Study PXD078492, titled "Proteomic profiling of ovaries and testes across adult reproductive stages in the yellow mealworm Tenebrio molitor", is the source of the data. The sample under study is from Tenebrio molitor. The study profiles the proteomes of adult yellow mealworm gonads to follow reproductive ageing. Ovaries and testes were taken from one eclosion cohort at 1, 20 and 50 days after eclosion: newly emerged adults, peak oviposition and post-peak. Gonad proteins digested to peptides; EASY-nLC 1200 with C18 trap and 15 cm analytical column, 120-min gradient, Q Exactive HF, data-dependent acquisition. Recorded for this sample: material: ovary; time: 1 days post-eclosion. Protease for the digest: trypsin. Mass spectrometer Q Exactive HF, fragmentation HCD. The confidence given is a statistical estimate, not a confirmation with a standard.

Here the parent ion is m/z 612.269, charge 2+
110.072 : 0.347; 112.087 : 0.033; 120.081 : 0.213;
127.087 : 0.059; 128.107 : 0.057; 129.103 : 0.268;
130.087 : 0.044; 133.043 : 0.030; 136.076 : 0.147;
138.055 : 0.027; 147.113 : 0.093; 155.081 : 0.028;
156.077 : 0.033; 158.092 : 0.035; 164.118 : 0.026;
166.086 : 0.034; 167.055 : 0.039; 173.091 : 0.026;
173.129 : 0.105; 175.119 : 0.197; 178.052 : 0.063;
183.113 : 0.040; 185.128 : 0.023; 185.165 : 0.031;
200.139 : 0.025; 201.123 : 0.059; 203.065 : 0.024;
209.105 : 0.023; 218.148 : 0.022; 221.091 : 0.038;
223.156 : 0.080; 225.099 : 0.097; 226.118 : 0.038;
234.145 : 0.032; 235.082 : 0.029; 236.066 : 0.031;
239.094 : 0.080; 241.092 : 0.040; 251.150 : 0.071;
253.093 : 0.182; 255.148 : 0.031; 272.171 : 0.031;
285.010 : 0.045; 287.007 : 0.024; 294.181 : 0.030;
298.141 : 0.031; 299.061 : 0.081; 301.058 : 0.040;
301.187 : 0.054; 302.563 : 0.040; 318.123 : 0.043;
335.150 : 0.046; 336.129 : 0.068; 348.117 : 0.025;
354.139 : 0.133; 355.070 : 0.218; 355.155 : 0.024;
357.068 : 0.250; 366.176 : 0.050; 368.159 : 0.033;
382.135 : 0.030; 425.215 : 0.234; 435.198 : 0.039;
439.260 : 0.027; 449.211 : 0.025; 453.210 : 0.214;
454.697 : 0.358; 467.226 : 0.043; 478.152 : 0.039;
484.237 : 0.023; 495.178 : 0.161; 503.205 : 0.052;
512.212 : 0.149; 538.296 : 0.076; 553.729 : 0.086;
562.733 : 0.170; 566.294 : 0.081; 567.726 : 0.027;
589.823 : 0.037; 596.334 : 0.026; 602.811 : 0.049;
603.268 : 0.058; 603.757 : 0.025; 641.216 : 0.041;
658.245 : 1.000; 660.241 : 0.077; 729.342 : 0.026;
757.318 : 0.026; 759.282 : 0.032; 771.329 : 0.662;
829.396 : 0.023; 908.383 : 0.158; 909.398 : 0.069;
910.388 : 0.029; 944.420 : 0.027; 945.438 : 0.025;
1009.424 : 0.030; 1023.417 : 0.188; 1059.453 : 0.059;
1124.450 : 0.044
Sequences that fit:
1) VTDHIYC(cam)C(cam)R (confident)
Modifications: carbamidomethylation on C7 and carbamidomethylation on C8
Formula: C50H78N16O16S2
Monoisotopic mass: 1222.5223 Da
Cleavages seen: 8 of 8
Protein's organism: Tenebrio molitor
Order taken from the database: none
Identified fragments: 110.072 = immonium H; 112.087 = immonium R-NH3; 133.043 = immonium C(cam); 136.076 = immonium Y; 158.092 = y1-NH3; 173.129 = a2; 175.119 = y1; 183.113 = b2-H2O; 201.123 = b2; 223.156 = internal HI-CO; 225.099 = internal DH-CO; 251.150 = internal HI; 253.093 = internal DH; 298.141 = b3-H2O; 318.123 = y2-NH3; 335.150 = y2; 336.129 = internal TDH-H2O; 354.139 = internal TDH; 366.176 = internal DHI; 425.215 = a4; 435.198 = b4-H2O; 453.210 = b4; 454.697 = y6++; 467.226 = internal TDHI; 478.152 = y3-NH3; 495.178 = y3; 503.205 = y7-H2O++; 512.212 = y7++; 538.296 = a5; 553.729 = y8-H2O++; 562.733 = y8++; 566.294 = b5; 603.268 = prec-H2O++; 603.757 = prec-NH3++; 641.216 = y4-NH3; 658.245 = y4; 771.329 = y5; 908.383 = y6; 1023.417 = y7